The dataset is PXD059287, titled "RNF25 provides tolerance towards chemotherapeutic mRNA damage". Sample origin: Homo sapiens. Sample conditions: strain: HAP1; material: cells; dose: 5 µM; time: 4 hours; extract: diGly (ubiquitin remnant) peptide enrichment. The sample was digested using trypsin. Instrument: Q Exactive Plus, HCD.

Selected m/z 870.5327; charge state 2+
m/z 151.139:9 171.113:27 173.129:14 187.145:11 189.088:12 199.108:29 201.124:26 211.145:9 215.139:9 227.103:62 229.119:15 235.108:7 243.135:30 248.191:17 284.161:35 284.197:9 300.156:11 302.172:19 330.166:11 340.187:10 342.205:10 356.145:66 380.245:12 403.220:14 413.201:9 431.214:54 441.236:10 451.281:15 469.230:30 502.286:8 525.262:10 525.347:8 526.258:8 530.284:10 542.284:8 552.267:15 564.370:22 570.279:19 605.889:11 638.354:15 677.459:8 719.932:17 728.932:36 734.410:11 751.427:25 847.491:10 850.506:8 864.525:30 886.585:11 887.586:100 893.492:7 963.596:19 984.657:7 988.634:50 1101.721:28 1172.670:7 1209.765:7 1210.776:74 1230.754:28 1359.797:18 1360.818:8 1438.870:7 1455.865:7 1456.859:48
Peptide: GLLPEELTPLILATQK[Label:2H(4)]
Reliability: 0.99
Monoisotopic mass: 1739.0382 Da | Precursor mass error: +7.2 ppm | Share of listed intensity explained: 45% | Source protein: Electron transfer flavoprotein subunit alpha, mitochondrial (ETFA, P13804) | Protein's organism: Homo sapiens | Precursor neutral mass: 1739.051 Da | Residues the ladder does not order: G1-L2, P9-L10, T14-Q15
Matched peaks:
151.139	y1
380.245	y3
451.281	y4
564.370	y5
677.459	y6
887.586	y8
988.634	y9
1101.721	y10
1230.754	y11
1359.797	y12
1456.859	y13
728.932	y13^2
171.113	b2
284.197	b3
1360.818	b13
719.932	y13-H2O^2
734.410	b7-H2O
340.187	internal LPE
356.145	internal PEE
441.236	internal ELTP
469.230	internal LPEE
570.279	internal PEELT